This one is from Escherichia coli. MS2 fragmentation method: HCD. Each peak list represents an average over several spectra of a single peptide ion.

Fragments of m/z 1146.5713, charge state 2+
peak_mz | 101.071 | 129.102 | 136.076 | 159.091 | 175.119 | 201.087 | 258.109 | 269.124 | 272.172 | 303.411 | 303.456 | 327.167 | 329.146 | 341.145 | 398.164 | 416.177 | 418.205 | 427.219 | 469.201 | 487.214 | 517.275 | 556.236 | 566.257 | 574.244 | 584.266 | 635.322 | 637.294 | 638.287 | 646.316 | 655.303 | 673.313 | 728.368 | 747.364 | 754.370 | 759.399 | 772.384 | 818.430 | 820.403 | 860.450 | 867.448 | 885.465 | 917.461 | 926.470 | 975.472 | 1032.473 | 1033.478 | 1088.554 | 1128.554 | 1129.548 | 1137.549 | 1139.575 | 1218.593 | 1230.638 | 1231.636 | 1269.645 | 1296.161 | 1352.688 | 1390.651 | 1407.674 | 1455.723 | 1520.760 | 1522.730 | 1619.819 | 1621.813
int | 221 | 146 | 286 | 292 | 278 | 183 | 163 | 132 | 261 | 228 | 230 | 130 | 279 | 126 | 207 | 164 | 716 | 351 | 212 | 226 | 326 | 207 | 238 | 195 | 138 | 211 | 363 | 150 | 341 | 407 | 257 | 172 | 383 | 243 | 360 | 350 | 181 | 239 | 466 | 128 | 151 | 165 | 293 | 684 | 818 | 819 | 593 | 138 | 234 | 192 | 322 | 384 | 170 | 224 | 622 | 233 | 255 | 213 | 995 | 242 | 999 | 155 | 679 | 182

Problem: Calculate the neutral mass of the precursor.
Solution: It comes to 2291.128 Da, via (m/z − 1.00728) × 2.

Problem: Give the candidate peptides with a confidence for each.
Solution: AEQSASVVLW(+3.99)EIDLTEVGGER
Certainty: 99%

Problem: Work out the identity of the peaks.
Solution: 101.071 is imm Q; 159.091 is imm W; 175.119 is y1; 201.087 is b2; 258.109 is internal EQ; 329.146 is b3; 398.164 is b4-H2O; 416.177 is b4; 418.205 is y4; 469.201 is b5-H2O; 487.214 is b5; 517.275 is y5; 556.236 is b6-H2O; 574.244 is b6; 646.316 is y6; 655.303 is b7-H2O; 673.313 is b7; 747.364 is y7; 754.370 is b8-H2O; 772.384 is b8; 860.450 is y8; 867.448 is b9-H2O; 885.465 is b9; 975.472 is y9; 1088.554 is y10; 1390.651 is y12-NH3; 1407.674 is y12; 1520.760 is y13; 1619.819 is y14

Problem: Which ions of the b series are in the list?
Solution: b2, b3, b4, b5, b6, b7, b8 and b9.